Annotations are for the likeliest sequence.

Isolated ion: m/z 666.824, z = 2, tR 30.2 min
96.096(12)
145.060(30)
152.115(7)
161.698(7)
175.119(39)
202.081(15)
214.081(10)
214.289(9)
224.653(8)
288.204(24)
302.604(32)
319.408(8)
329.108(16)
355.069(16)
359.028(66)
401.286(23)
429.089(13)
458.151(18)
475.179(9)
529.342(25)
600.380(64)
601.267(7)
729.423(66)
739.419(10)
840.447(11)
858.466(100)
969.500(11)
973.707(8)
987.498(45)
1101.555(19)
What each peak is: 175.119 [y1]; 288.204 [y2]; 401.286 [y3]; 529.342 [y4]; 600.380 [y5]; 729.423 [y6]; 858.466 [y7]; 987.498 [y8]; 1101.555 [y9]; 145.060 [b2]; 475.179 [b5]; 840.447 [y7-H2O]; 969.500 [y8-H2O]; 214.081 [b3-H2O]; 329.108 [b4-NH3]; 458.151 [b5-NH3]; 202.081 [int(SN)]
Top candidate: SGSNEEEAQLLR
Confidence: 99%
Calculated mass: 1331.6317 Da; Intensity explained: 72%; Bond coverage: 10 of 11; From protein: Eukaryotic translation initiation factor 3 subunit L (ASPBRDRAFT_65600, A0A1L9UJP0); Species: Aspergillus brasiliensis; Precursor neutral mass: 1331.633 Da

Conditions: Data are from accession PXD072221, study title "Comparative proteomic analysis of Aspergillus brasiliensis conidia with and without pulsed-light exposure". Organism(s): Aspergillus brasiliensis CBS 101740. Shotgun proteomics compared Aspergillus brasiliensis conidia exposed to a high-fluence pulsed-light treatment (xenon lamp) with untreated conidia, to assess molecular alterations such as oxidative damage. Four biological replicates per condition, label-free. Proteins were proteolysed with trypsin. What were the spectra measured on? Q Exactive HF.